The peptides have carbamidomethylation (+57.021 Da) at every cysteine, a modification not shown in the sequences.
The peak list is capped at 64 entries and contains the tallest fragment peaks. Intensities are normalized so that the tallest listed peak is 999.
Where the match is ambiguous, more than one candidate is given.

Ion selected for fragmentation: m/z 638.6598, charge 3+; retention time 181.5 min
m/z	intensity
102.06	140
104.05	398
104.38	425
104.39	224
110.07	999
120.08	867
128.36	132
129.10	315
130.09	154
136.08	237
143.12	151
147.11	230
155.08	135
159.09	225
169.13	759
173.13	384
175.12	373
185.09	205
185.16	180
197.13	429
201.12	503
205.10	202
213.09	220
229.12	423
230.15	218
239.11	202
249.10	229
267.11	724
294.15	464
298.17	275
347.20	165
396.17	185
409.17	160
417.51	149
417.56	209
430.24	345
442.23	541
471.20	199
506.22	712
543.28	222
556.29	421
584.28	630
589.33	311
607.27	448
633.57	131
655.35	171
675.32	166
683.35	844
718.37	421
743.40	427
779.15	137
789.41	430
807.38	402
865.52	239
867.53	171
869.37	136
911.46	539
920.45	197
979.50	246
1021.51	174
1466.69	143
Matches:
1) HEFGIVIDPVTVTPDM[+15.9949]K, probability 0.99
Elemental formula: C86H136N20O27S; Calculated mass: 1912.9605 Da; Precursor error: -1.5 ppm; Protein's organism: Bordetella bronchiseptica; Residues the ladder does not order: H1-E2, F3-G4, I7-D8, P9-V10, T11-V12
Assignments: 110.07 [imm. H], 120.08 [imm. F], 683.35 [b6], 169.13 [PV-CO internal], 267.11 [b2], 506.22 [y4], 584.28 [b5], 442.23 [y4-CH4SO], 911.46 [b8], 201.12 [VT internal], 294.15 [y2], 607.27 [y5], 197.13 [PV internal], 229.12 [ID internal], 556.29 [a5], 807.38 [y7], 104.05 [imm. M], 173.13 [VT-CO internal], 129.10 [y1-H2O], 298.17 [PVT internal], 147.11 [y1], 249.10 [b2-H2O], 543.28 [y5-CH4SO], 213.09 [DP internal], 230.15 [y2-CH4SO], 185.09 [DP-CO internal], 205.10 [FG internal], 239.11 [a2], 471.20 [b4], 396.17 [b3-H2O], 655.35 [a6], 409.17 [y3], 130.09 [y1-NH3], 102.06 [imm. E]

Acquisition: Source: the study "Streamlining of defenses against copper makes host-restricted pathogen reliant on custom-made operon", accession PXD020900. This sample is of Bordetella bronchiseptica origin. Proteins were proteolysed with trypsin. Measured on Q Exactive.